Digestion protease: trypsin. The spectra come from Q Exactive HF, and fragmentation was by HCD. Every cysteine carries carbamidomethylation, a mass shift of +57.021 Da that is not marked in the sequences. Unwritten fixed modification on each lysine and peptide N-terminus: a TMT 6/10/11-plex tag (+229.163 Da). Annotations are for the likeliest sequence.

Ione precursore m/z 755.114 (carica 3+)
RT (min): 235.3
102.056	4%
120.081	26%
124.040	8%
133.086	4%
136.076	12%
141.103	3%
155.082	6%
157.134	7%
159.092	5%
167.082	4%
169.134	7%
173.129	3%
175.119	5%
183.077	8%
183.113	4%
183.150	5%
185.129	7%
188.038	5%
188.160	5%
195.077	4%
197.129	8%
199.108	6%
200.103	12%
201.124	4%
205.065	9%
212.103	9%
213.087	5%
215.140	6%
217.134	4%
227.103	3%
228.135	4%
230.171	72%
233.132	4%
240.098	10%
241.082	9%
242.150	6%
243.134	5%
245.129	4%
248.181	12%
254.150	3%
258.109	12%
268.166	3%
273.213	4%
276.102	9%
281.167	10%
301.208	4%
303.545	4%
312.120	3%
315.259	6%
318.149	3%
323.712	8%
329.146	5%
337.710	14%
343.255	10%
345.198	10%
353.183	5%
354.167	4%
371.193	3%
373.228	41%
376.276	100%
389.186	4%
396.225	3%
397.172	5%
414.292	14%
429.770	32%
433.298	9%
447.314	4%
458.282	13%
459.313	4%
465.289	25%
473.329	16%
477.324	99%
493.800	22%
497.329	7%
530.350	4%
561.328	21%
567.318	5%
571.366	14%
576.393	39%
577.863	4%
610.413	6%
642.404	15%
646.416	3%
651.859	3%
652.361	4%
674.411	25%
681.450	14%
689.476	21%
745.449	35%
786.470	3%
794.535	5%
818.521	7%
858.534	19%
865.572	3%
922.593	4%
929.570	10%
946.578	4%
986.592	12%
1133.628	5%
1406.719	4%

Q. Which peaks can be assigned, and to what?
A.
376.276  y1 +K
477.324  y2 +T
576.393  y3 +V
689.476  y4 +L
818.521  y5 +E
946.578  y6 +Q
343.255  b1 +L
414.292  b2 +A
561.328  b3 +M(ox)
674.411  b4 +I
745.449  b5 +A
858.534  b6 +I
929.570  b7 +A
986.592  b8 +G
1133.628  b9 +M(ox)
459.313  y2-H2O
497.329  b3-CH4SO
610.413  b4-CH4SO
681.450  b5-CH4SO
794.535  b6-CH4SO
865.572  b7-CH4SO
922.593  b8-CH4SO
315.259  a1
646.416  a4
242.150  IAG internal
276.102  AGM(ox) internal
318.149  GM(ox)I internal
329.146  AQE internal
353.183  QEL-H2O internal
371.193  QEL internal
389.186  IAGM(ox) internal
102.056  imm E
230.171  cleaved tag

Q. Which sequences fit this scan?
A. {"LAM(ox)IAIAGM(ox)IAQELVTK": "confident"}

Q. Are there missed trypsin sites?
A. No site was missed.